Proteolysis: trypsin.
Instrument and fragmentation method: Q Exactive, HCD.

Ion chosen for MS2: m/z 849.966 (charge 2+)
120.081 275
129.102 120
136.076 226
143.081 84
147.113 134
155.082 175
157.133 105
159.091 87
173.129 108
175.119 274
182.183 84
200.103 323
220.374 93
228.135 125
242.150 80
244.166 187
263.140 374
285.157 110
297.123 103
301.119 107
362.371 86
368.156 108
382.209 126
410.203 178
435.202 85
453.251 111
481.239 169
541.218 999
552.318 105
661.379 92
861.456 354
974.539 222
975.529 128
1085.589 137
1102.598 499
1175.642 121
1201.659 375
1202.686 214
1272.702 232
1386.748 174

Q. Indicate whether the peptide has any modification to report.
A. None to report.

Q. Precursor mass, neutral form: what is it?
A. Neutral mass = 2 × (m/z − 1.00728) = 1697.917 Da.

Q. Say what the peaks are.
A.
175.119  y1 +R
435.202  y3 +ME
661.379  y5 +LL
861.456  y7 +AE
974.539  y8 +I
1102.598  y9 +Q
1201.659  y10 +V
1272.702  y11 +A
1386.748  y12 +N
200.103  b3 +GAA
410.203  b5-NH3
481.239  b6-NH3
285.157  internal NAV

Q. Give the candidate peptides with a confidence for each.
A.
1. GAALNAVQIAELLMER (firm, 99%)

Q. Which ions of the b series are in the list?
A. b3.

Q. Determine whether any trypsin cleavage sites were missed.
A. No missed sites.

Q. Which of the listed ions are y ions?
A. y1, y3, y5, y7, y8, y9, y10, y11 and y12.